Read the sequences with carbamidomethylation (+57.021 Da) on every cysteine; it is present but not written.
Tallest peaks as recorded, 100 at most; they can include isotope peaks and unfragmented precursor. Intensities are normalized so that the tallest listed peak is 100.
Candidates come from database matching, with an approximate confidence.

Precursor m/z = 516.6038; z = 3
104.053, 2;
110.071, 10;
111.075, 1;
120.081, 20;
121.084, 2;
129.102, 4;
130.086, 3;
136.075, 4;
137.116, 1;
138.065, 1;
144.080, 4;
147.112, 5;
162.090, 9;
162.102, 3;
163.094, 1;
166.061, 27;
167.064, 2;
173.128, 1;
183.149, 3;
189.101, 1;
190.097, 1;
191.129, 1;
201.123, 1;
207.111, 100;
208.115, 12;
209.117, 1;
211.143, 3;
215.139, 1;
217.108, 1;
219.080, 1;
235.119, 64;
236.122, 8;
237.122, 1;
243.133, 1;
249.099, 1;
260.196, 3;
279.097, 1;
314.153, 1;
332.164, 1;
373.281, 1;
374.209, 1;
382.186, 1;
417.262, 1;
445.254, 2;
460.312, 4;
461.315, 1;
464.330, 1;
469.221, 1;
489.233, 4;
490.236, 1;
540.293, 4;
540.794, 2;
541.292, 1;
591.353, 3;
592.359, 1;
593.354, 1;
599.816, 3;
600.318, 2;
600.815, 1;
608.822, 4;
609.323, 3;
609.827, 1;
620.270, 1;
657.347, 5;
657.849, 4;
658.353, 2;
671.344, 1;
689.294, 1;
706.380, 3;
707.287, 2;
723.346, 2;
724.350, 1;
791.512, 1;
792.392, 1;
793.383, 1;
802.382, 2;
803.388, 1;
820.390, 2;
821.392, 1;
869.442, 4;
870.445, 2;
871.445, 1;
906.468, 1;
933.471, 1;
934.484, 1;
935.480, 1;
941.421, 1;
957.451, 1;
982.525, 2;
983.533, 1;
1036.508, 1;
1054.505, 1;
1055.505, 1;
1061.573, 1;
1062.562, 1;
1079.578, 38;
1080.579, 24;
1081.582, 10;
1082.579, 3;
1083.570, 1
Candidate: SFPHPLYDMSLLK
Probability correct: 99%
Molecular formula: C73H110N16O19S
Theoretical neutral mass: 1546.7854 Da
Error: +2.7 ppm
Intensity explained: 84%
Backbone bonds with an ion: 11 of 12
Source protein: Prostate-specific antigen (KLK3, P07288)
Location: 95-107
Species: Homo sapiens
Peak assignments: a2 at 207.111; int PH at 235.119; y9 at 1079.578; y9 M+1 at 1080.579; Imm-F at 120.081; a2 M+1 at 208.115; y9 M+2 at 1081.582; Imm-H at 110.071; int PH M+1 at 236.122; y11^2 at 657.347; y1 at 147.112; y11^2 M+1 at 657.849; y7 at 869.442; int PLYD at 489.233; y10^2 at 608.822; y4 at 460.312; Imm-Y at 136.075; y9^2 at 540.293; y1-H2O at 129.102; y5 at 591.353; y6 at 706.380; y2 at 260.196; y10^2 M+1 at 609.323; int PL-CO at 183.149; y9 M+3 at 1082.579; y10-H2O^2 at 599.816; int PL at 211.143; y1-NH3 at 130.086; y10-H2O^2 M+1 at 600.318; y11^2 M+2 at 658.353; y8 at 982.525; y9^2 M+1 at 540.794; Imm-F M+1 at 121.084; int PHPLYD at 723.346; int PHPL at 445.254; Imm-M at 104.053; y7 M+1 at 870.445; y5 M+1 at 592.359; int PLYD M+1 at 490.236; y10^2 M+2 at 609.827; y9-H2O at 1061.573; y9^2 M+2 at 541.292; int SL at 201.123; int PLY at 374.209; y3 at 373.281; y7 M+2 at 871.445; y10-H2O^2 M+2 at 600.815; int MSL at 332.164; y8 M+1 at 983.533; b4 at 469.221; int PHPLYD M+1 at 724.350; a2 M+2 at 209.117; y4 M+1 at 461.315; int SL-CO at 173.128; int PLYDM at 620.270; y9-NH3 at 1062.562; b8 at 957.451; int FPH at 382.186; int MS at 219.080; int YD at 279.097; Imm-H M+1 at 111.075; b3-H2O at 314.153

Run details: The sample analysed here came from Homo sapiens. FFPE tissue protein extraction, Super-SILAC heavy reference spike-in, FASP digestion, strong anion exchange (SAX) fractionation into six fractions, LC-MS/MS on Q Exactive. The sample: material: prostate tissue (FFPE radical prostatectomy); extract: whole cell protein extract, SAX fractionated; method: Super-SILAC spike-in reference, Q Exactive. Tandem mass spectra were obtained by HCD.